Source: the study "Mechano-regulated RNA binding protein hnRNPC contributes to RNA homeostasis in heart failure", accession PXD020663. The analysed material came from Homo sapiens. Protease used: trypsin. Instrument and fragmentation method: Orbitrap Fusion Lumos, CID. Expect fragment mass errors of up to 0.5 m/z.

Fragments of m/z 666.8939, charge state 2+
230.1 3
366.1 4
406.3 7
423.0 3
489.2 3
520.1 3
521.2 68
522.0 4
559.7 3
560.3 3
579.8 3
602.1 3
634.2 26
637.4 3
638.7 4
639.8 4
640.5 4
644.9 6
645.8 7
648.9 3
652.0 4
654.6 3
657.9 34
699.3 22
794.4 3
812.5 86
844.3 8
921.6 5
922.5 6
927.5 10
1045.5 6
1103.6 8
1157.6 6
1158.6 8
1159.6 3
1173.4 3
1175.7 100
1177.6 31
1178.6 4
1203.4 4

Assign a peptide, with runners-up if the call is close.
* (tmtpro)-TDIPISNIR, probability 99%

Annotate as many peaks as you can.
406.3 [b1]; 489.2 [y4]; 521.2 [b2]; 522.0 [b2 iso1]; 634.2 [b3]; 657.9 [p-18^2+]; 699.3 [y6]; 794.4 [y7-18]; 812.5 [y7]; 844.3 [b5]; 927.5 [y8]; 1045.5 [b7]; 1158.6 [b8]; 1159.6 [b8 iso1]

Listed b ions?
b1, b2, b3, b5, b7 and b8.

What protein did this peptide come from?
Dihydrolipoyllysine-residue acetyltransferase component of pyruvate dehydrogenase complex, mitochondrial (DLAT, P10515), residues 421 to 429.

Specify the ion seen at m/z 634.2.
m/z 634.2 corresponds to b3, i.e. the first 3 residues (TDI), charge 1+.

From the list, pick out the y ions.
y4, y6, y7 and y8.